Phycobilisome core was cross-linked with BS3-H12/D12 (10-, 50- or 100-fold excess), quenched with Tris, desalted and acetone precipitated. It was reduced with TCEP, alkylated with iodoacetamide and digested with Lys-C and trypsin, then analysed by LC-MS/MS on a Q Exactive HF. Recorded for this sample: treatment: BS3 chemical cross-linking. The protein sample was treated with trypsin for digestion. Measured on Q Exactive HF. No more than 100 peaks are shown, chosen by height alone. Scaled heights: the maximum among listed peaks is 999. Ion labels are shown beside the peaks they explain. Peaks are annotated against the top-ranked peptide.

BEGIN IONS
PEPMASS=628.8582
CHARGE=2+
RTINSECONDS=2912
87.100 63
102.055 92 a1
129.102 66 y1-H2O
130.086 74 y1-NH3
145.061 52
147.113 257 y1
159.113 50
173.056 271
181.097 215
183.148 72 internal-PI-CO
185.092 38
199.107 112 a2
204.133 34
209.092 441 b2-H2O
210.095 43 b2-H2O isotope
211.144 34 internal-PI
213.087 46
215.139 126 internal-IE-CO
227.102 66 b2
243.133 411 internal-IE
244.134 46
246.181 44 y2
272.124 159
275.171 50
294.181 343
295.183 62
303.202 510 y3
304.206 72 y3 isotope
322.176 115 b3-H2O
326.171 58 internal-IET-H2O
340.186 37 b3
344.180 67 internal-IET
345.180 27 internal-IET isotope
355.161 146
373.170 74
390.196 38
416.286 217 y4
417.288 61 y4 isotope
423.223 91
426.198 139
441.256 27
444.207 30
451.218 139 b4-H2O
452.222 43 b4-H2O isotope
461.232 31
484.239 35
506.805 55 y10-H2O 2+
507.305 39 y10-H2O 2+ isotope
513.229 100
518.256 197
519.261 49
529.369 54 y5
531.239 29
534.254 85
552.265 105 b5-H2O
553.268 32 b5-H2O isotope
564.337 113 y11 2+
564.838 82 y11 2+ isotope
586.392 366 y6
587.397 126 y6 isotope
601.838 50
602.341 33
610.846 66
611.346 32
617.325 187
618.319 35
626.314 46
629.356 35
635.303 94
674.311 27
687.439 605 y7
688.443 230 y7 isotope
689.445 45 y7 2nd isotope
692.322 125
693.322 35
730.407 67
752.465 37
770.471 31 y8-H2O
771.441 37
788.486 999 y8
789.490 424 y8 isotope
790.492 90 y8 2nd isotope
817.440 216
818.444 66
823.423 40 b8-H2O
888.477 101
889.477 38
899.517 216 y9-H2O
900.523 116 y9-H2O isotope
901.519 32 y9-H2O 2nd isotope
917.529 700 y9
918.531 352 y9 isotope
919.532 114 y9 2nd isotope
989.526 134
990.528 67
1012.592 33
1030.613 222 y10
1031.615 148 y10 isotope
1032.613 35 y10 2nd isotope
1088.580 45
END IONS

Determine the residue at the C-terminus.
Lysine, symbol K.

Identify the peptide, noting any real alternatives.
EPIETTGLIGVK
ID confidence: 99%

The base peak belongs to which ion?
m/z 788.486 corresponds to y8, i.e. the last 8 residues (TTGLIGVK), charge 1+.

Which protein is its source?
Allophycocyanin subunit alpha-B (apcD, P72870), residues 102 to 113.

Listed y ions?
y1, y2, y3, y4, y5, y6, y7, y8, y9, y10 and y11.

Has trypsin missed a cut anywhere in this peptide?
No site was missed.